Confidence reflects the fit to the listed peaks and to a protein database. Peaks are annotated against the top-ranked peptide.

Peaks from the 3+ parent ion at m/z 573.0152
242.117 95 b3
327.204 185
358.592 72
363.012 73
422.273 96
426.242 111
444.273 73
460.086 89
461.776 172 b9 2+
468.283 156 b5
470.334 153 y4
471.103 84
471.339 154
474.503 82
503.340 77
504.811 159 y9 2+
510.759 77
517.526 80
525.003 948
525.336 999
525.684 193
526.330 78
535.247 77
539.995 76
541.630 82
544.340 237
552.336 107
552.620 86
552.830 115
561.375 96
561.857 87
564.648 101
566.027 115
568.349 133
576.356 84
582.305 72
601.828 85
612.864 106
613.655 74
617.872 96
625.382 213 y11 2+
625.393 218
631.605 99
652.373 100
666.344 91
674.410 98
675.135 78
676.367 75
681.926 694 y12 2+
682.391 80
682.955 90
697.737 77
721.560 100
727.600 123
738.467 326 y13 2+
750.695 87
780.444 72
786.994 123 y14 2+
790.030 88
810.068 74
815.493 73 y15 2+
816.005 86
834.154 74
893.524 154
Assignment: SGPLLQLGRLPDPLLK
ID confidence: confident, 99%
Alternative assignments: none found
Formula: C79H137N21O21
Precursor error: -3.5 ppm
Share of listed intensity explained: 23%
Cleavages seen: 8 of 15
Species: Mus musculus

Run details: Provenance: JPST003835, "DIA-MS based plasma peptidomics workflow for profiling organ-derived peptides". The sample originates from Mus musculus. The sample: material: liver; extract: endogenous peptide extract. Prep note: protease digestion skipped. For these measurements the instrument was timsTOF HT.